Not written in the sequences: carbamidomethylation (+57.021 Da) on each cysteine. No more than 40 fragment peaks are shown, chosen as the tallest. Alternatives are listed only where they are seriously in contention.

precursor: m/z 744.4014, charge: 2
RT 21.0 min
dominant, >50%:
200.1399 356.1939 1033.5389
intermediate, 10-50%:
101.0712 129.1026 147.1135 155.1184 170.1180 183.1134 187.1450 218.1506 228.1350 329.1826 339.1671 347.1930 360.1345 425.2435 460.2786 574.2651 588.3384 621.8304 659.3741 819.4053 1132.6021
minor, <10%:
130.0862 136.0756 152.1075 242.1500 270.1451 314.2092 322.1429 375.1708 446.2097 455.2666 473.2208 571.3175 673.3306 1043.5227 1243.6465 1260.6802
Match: NLQVK(hib)CAQIEAK
Estimated confidence: very likely
PTMs: hydroxyisobutyrylation on K5 | Chemical formula: C63H110N18O21S | Calculated monoisotopic mass: 1486.7814 Da | Precursor mass error: +4.6 ppm | Intensity explained: 81% | Protein match: Nucleosome assembly protein 1-like 1 (Nap1l1, P28656) | Protein's organism: Mus musculus | Residues the ladder does not order: N1-L2
Fragment annotation: 200.1399 is a2; 356.1939 is b3; 1033.5389 is y8; 819.4053 is y7; 228.1350 is b2; 1132.6021 is y9; 101.0712 is immonium Q; 218.1506 is y2; 659.3741 is y6; 360.1345 is int(CAQ); 460.2786 is y4; 329.1826 is y3-H2O; 574.2651 is int(K(hib)CAQ); 147.1135 is y1; 347.1930 is y3; 588.3384 is y5; 621.8304 is y10-H2O^2; 339.1671 is b3-NH3; 129.1026 is y1-H2O; 242.1500 is int(LQ); 375.1708 is int(K(hib)C); 1243.6465 is y10-NH3; 455.2666 is b4; 473.2208 is int(CAQI); 446.2097 is int(K(hib)CA); 314.2092 is int(VK(hib)); 130.0862 is y1-NH3

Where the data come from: This sample is of Mus musculus origin. The proteins underwent trypsin digestion. Acquisition: HCD on Q Exactive Plus.